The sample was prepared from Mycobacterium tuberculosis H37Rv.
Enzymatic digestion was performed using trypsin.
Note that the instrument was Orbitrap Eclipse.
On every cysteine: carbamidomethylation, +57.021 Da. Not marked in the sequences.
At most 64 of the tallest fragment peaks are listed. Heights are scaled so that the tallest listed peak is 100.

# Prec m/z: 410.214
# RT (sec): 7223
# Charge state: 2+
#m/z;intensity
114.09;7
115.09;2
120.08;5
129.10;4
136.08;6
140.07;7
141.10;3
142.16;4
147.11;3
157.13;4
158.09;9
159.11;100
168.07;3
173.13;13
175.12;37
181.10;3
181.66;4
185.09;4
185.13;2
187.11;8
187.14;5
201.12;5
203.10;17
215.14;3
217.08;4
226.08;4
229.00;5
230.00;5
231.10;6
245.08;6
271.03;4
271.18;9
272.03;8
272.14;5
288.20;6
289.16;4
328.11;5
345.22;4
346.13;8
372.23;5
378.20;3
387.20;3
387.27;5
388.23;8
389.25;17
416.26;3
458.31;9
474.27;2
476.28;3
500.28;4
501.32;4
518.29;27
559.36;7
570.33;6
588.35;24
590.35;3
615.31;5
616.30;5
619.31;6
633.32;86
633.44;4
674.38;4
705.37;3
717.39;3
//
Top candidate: SVDETLR, 70%
Measured neutral mass: 818.413 Da
Peaks accounted for: a2 at 159.11; y5 at 633.32; y1 at 175.12; y4 at 518.29; int ET-CO at 203.10; y3 at 389.25; y1-NH3 at 158.09; y2-NH3 at 271.18; b2 at 187.11; int DET at 346.13; y2 at 288.20; int DE at 245.08; int ET at 231.10; int TL-CO at 187.14; y3-NH3 at 372.23; y5-H2O at 615.31; int DET-H2O at 328.11; int DE-CO at 217.08; y4-H2O at 500.28; int TL at 215.14
Looks chimeric with: GSDTAVIR (2+, m/z 409.72): y3 at 387.27; y4 at 458.31; y5 at 559.36; y6 at 674.38